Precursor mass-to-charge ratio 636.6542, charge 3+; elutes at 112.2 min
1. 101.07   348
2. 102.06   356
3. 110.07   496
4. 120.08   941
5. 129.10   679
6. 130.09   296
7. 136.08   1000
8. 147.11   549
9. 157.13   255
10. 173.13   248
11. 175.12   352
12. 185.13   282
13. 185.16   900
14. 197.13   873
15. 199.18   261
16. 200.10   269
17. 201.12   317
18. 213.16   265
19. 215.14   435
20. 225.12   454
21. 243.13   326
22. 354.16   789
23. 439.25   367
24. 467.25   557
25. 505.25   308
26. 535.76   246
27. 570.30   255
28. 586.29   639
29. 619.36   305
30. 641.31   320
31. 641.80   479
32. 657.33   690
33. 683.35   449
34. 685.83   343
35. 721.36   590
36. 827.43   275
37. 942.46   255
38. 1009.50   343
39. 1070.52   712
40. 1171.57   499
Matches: {"[Gln->pyro-Glu]-QIEIAAQTGADAVSHGATGK": "99%"}
Chemical formula: C80H130N24O30; Calculated monoisotopic mass: 1906.9385 Da; Matched intensity: 69%; Bonds covered: 11 of 19; Measured neutral mass: 1906.941 Da; Residues whose order the peaks leave open: Q1-I2, A6-Q7, G9-A10, A12-V13, H15-G19
Peak labels:
101.07 → imm Q
102.06 → imm E
110.07 → imm H
129.10 → y1-H2O
130.09 → y1-NH3
147.11 → y1
157.13 → internal-IA-CO
185.13 → internal-IA
197.13 → a2
200.10 → internal-AQ
215.14 → internal-IE-CO
225.12 → b2
243.13 → internal-IE
354.16 → b3
439.25 → a4
467.25 → b4
535.76 → y12++
570.30 → y6
586.29 → y13++
641.31 → y14-H2O++
641.80 → y14-NH3++
657.33 → y7
685.83 → y15++
721.36 → y16++
827.43 → y9
942.46 → y10
1070.52 → y12
1171.57 → y13

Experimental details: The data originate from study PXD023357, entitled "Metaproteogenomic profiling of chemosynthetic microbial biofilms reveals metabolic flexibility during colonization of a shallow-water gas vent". Conditions of this sample: organism: microbial mat metagenome (Epsilon- and Gammaproteobacteria); material: filamentous microbial biofilm; setting: shallow-water marine gas vent, about 3 m depth; extract: total protein, Laemmli buffer and urea, in-gel trypsin digest; method: label-free nanoLC-MS/MS, C18, Q Exactive HF, data-dependent acquisition. The enzyme used for digestion was trypsin.